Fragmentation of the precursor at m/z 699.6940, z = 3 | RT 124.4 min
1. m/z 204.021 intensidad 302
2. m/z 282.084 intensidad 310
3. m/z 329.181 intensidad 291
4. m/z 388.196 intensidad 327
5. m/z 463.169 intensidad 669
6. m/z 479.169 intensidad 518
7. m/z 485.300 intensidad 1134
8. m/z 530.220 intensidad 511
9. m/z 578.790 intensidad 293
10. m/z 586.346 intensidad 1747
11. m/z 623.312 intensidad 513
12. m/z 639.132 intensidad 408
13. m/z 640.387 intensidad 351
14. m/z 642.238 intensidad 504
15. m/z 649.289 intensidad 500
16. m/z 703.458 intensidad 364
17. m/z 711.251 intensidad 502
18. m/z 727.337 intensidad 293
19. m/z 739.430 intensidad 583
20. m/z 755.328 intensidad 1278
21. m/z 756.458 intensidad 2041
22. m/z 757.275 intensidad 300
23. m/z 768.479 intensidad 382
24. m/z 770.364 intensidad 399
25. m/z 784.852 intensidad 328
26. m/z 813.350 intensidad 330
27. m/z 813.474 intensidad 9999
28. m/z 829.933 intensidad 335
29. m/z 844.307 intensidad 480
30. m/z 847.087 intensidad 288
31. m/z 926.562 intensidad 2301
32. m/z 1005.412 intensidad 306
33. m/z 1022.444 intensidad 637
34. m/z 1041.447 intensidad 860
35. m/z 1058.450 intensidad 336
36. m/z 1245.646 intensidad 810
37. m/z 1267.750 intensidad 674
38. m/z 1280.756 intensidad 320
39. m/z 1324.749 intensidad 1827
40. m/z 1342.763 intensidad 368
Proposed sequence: ISFDEYW(ox)TLIGGITGPIAK, 40%; or none of these, 60%
Observed mass: 2096.060 Da
Labelled peaks:
485.300: y5
586.346: y6
756.458: y8
813.474: y9
926.562: y10
1342.763: y13
755.328: b6
1058.450: b8
739.430: y8-NH3
1324.749: y13-H2O
329.181: internal GGIT

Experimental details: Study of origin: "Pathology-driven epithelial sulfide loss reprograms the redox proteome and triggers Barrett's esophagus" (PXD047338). Origin (species): Homo sapiens. The study examines protein persulfidation and total proteome changes in esophageal epithelium across healthy squamous, reflux-exposed (GERD) and metaplastic (Barrett's esophagus) tissue from patients. Experimental models altering hydrogen sulfide levels are also used. Digestion of the proteins employed trypsin. Acquisition instrument: timsTOF Pro 2.